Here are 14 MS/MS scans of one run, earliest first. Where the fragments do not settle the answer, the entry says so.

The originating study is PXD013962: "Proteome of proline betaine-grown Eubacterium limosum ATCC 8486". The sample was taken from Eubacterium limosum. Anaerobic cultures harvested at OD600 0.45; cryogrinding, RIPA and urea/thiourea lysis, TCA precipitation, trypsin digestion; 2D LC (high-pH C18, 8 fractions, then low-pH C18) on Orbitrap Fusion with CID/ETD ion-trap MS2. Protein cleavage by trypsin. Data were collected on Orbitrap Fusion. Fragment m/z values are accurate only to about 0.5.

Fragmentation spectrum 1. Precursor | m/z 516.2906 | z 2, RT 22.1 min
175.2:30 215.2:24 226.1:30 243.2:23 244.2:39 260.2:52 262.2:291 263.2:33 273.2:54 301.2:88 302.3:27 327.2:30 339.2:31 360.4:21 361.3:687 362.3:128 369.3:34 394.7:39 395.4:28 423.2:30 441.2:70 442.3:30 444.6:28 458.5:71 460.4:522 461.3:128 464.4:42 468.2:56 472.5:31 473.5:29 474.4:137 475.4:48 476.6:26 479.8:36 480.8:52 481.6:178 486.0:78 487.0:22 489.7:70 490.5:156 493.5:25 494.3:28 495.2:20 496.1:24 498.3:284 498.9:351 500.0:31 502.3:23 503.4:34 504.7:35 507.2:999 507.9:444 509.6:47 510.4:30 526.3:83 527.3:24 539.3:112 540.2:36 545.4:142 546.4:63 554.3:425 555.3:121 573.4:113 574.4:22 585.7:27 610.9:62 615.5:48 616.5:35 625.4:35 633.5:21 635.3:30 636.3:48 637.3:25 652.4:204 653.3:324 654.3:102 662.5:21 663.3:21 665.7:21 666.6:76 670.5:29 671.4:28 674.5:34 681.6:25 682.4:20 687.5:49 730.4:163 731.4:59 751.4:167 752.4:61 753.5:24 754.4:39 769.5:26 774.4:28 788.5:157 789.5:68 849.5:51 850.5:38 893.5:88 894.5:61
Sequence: ENTNIVTLK (prob. 0.95)
Mods: none
Identified fragments:
226.1,b2-H2O
244.2,b2
260.2,y2
327.2,b3-H2O
361.3,y3
362.3,y3+i
441.2,b4-H2O
460.4,y4
461.3,y4+i
507.2,parent-H2O²⁺
554.3,b5-H2O
573.4,y5
574.4,y5+i
653.3,b6-H2O
654.3,b6-H2O+i
687.5,y6
754.4,b7-H2O
788.5,y7
789.5,y7+i

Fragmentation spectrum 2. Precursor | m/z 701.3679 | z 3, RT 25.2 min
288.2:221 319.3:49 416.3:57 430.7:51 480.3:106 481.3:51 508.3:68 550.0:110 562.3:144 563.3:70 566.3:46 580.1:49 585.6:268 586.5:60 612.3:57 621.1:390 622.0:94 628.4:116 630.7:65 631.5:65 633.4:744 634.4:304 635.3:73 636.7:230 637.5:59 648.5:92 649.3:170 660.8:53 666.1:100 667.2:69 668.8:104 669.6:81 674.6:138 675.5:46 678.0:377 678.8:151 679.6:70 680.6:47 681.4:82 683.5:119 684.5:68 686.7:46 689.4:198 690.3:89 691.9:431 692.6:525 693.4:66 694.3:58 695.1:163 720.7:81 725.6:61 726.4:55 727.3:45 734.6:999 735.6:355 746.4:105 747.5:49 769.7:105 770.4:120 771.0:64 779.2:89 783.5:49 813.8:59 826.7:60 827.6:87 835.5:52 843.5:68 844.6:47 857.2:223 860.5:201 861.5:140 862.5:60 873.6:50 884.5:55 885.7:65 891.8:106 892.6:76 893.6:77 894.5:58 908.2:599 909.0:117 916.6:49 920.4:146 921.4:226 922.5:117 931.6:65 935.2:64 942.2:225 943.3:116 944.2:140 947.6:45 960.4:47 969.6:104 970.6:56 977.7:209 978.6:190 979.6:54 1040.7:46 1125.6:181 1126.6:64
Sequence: unknown

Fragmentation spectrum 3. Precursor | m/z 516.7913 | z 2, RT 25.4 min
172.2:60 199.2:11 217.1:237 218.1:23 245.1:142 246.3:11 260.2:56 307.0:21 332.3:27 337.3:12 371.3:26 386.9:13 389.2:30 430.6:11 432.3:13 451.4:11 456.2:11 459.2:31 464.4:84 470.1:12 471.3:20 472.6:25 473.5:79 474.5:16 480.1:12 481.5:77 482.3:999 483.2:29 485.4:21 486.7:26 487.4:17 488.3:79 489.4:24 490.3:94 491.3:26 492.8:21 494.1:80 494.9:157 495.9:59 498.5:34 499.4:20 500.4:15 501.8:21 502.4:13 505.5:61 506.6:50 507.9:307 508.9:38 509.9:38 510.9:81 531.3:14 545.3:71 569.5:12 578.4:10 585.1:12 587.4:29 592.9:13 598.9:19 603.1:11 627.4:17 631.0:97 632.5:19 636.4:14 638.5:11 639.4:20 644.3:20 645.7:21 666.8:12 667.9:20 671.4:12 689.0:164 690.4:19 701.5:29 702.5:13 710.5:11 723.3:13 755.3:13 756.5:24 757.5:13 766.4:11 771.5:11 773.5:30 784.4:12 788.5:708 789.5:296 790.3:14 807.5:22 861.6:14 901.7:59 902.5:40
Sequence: SGMVIGVEIK (prob. 0.75)
Identified fragments:
260.2,y2
371.3,y3-H2O
389.2,y3
464.4,y9-H2O²⁺
507.9,parent-H2O²⁺
644.3,b7
773.5,b8

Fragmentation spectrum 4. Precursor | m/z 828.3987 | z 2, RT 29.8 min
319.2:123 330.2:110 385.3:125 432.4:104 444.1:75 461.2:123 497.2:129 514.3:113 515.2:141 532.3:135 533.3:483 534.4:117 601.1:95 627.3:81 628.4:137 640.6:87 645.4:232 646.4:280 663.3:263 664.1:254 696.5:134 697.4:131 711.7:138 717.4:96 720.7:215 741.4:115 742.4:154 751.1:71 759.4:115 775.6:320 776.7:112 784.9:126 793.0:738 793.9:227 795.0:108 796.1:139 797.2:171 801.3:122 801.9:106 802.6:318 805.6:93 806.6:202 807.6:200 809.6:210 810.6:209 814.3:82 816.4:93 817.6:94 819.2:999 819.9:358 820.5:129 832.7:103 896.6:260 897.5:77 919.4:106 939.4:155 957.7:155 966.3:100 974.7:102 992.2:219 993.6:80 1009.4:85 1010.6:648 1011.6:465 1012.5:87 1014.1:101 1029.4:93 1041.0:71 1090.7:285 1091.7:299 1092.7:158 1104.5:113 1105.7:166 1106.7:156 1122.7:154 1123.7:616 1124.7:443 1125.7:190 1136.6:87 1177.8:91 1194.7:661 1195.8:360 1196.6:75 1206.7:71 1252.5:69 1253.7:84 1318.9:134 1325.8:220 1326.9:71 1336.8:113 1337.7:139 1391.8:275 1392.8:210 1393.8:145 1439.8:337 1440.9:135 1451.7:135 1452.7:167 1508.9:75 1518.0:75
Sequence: unassigned

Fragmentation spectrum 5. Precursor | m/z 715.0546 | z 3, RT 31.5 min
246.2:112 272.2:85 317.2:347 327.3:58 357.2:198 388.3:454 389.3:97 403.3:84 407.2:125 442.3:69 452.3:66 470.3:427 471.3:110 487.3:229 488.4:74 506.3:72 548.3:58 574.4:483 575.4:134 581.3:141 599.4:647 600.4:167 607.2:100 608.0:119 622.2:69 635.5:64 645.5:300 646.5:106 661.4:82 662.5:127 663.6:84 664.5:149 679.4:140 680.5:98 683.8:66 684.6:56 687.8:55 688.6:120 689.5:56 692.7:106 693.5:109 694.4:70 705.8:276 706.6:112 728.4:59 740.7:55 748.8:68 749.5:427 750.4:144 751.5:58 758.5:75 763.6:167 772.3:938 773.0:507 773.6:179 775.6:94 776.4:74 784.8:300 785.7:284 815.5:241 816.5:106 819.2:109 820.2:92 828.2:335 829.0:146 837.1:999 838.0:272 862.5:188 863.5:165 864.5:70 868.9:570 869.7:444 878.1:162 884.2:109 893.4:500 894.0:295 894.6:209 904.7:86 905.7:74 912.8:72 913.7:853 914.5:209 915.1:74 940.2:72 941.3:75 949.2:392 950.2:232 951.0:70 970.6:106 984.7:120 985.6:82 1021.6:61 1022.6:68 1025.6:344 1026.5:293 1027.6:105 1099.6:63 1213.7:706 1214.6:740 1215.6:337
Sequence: unknown

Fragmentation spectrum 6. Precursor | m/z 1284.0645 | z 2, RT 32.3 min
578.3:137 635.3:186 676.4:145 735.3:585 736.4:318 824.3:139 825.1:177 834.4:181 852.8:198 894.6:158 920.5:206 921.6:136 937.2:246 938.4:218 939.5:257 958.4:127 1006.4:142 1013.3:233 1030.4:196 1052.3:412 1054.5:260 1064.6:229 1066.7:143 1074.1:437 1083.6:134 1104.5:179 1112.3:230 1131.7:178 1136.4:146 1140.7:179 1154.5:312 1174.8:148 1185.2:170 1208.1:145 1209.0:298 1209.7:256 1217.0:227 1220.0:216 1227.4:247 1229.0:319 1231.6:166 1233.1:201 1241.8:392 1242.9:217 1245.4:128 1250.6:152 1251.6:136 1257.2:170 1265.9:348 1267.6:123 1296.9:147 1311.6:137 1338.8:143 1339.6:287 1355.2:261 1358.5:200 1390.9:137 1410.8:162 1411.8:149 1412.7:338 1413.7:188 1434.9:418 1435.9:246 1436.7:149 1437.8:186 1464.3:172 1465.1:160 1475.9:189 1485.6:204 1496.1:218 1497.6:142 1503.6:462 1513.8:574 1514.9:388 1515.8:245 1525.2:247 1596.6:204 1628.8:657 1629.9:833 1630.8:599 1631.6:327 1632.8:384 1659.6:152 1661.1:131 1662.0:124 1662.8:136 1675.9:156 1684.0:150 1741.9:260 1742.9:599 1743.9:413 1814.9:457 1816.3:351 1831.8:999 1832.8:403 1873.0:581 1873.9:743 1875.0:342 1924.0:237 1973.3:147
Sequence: unknown

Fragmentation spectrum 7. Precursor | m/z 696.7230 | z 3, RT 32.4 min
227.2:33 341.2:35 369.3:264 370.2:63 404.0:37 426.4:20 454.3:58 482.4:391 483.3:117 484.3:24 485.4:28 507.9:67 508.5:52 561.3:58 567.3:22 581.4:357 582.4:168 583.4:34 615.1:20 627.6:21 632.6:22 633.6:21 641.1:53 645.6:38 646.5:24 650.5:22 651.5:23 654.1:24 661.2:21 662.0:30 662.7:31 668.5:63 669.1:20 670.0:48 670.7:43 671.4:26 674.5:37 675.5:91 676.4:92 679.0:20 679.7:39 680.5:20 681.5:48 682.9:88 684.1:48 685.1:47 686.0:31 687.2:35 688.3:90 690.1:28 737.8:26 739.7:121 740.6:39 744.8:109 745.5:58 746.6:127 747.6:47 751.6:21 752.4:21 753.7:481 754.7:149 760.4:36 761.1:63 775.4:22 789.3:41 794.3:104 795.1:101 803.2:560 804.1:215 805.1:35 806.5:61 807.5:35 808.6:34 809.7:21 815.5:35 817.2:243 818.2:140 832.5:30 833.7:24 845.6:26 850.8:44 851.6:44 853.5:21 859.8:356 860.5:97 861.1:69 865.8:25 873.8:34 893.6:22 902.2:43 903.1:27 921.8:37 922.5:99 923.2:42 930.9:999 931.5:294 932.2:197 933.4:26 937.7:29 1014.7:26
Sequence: not identified

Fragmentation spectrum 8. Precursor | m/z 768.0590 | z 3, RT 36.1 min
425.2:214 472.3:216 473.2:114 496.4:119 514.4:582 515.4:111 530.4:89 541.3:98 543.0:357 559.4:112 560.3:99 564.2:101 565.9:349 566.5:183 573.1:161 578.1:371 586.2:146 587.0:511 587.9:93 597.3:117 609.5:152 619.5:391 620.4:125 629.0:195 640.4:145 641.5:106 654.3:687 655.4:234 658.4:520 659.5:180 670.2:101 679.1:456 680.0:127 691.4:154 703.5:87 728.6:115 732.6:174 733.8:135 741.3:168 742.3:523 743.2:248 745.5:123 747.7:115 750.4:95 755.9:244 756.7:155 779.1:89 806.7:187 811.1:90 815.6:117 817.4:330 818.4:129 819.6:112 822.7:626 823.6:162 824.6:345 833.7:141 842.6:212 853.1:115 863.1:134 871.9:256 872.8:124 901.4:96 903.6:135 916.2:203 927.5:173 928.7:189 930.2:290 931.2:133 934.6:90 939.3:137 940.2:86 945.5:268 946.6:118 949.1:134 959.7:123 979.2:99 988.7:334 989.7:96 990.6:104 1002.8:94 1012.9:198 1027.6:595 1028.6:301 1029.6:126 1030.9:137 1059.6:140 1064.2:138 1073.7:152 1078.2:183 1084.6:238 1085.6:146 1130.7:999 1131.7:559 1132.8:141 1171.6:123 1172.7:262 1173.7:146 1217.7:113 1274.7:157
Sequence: unassigned

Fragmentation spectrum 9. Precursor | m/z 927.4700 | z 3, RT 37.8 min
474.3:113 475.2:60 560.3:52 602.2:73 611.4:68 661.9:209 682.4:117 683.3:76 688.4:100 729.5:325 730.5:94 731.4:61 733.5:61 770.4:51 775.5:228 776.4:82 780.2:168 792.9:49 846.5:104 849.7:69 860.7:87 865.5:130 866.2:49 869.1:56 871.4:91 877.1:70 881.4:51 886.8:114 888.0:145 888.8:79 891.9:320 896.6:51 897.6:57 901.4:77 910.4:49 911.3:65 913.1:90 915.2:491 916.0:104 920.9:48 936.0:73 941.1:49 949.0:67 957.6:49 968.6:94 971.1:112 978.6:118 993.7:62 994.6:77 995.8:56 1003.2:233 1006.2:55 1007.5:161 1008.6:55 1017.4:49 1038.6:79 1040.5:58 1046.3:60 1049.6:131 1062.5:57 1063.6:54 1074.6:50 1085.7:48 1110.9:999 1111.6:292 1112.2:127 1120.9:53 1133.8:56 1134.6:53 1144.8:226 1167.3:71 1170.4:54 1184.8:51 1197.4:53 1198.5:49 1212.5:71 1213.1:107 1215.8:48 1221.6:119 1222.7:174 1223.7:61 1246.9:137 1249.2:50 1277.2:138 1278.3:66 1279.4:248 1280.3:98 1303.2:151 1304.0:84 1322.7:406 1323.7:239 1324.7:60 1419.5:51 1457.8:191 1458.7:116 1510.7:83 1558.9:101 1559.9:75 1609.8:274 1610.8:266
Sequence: none found

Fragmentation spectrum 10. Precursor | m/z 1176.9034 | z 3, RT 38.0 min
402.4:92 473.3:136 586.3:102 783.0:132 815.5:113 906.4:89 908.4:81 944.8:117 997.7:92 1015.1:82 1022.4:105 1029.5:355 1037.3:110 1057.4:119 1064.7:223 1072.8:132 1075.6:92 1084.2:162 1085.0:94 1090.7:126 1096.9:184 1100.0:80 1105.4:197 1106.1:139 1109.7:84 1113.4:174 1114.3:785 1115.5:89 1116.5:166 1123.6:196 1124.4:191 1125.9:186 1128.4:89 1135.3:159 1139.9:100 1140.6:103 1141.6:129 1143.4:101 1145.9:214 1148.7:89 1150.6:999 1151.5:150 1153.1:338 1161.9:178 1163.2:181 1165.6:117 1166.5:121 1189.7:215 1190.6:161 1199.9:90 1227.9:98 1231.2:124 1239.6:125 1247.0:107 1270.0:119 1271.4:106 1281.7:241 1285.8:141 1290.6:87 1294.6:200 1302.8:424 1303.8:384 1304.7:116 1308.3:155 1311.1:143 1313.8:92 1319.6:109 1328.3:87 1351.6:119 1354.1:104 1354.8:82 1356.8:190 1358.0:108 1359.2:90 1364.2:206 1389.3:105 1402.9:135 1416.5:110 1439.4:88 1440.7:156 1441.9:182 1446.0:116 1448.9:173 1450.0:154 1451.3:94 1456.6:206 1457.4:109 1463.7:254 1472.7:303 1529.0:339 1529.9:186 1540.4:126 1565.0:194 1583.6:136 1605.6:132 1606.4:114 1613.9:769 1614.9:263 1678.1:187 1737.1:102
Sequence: DNPLSLGFVGMHGSQEC(+57.02)NLAVINC(+57.02)DTLIAVGAR (prob. 0.90)
Mods: carbamidomethylation on C17 and carbamidomethylation on C24
Identified fragments:
402.4,y4
473.3,y5
586.3,y6
1029.5,b19²⁺
1064.7,b20²⁺
1075.6,y10
1114.3,b21²⁺
1189.7,y11
1190.6,y11+i
1199.9,y22²⁺
1227.9,b23²⁺
1302.8,y12
1303.8,y12+i
1472.7,y14
1529.0,b28²⁺
1613.9,b30²⁺
1678.1,b32²⁺

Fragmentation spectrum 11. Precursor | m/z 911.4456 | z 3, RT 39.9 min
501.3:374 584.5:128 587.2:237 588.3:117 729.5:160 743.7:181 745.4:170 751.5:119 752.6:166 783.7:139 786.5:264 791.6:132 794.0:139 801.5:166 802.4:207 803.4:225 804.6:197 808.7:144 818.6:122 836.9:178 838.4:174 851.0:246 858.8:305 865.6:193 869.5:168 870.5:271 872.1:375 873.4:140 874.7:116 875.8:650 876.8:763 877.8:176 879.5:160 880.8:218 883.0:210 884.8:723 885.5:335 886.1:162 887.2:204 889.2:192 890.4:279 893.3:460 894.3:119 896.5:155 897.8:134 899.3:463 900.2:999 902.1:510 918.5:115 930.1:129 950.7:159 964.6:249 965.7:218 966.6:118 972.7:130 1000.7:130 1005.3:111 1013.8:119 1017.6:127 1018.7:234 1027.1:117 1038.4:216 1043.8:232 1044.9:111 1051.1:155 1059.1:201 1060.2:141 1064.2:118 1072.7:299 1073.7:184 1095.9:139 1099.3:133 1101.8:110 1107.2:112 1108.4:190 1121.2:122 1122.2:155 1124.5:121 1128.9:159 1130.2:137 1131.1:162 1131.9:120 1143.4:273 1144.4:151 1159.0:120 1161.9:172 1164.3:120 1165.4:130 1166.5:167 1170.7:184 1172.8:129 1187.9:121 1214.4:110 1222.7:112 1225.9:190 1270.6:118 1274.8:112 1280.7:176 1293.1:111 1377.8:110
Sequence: unassigned

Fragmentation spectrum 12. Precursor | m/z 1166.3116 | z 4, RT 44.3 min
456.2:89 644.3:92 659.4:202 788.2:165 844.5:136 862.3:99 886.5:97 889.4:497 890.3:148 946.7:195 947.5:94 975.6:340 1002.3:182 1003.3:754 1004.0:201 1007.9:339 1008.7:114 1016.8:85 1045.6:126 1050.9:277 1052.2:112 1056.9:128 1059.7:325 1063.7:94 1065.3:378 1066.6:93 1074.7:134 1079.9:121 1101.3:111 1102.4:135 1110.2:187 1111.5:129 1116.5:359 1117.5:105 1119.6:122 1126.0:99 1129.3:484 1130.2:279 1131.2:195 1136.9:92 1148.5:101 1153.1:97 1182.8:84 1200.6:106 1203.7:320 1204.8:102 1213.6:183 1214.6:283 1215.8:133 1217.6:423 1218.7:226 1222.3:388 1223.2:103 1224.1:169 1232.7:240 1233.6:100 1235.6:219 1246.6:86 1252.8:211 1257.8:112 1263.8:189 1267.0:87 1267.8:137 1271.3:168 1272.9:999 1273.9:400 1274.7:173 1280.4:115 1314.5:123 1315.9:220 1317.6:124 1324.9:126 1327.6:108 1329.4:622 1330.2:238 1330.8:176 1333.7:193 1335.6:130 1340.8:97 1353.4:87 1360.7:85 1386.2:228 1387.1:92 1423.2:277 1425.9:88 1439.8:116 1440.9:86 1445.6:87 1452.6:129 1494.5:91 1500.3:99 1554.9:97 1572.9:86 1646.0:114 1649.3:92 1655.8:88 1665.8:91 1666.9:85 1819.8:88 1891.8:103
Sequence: unidentified

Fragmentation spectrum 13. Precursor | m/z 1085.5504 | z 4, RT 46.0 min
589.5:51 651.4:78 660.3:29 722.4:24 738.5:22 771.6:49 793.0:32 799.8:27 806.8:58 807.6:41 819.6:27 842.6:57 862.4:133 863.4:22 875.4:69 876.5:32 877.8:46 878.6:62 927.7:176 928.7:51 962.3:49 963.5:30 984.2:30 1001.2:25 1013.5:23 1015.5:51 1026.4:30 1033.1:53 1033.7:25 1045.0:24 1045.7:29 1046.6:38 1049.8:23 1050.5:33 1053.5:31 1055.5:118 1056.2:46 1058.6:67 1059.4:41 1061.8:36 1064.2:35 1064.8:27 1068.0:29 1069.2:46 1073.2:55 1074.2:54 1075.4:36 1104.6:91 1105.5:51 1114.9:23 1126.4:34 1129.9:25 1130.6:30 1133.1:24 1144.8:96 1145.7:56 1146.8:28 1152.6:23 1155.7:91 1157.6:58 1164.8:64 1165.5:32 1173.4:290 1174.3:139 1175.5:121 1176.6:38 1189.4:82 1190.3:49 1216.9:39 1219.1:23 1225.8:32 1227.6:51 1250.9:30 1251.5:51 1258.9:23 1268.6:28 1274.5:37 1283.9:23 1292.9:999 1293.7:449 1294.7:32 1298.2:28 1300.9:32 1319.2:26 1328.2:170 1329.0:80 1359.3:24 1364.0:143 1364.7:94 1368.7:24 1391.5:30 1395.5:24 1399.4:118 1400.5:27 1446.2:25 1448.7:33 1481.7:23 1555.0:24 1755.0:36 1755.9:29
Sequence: unidentified

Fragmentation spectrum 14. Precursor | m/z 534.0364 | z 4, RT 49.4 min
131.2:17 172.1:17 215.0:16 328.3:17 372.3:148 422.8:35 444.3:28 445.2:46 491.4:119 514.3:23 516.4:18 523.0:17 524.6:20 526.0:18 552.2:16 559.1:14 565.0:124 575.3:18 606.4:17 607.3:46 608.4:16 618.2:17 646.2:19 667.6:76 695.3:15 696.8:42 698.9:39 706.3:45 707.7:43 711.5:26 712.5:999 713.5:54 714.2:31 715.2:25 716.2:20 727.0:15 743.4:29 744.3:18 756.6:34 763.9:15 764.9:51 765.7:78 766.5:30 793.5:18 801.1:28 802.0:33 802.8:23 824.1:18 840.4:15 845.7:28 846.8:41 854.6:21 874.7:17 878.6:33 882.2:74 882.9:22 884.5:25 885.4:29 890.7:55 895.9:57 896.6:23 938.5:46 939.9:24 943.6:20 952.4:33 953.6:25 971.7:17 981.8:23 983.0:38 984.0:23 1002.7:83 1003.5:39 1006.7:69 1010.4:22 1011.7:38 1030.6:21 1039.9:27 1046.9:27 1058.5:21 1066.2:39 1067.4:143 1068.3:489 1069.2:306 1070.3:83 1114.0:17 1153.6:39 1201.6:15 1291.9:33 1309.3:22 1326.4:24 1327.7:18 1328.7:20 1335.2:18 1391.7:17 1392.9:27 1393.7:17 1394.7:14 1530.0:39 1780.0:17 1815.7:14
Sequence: unassigned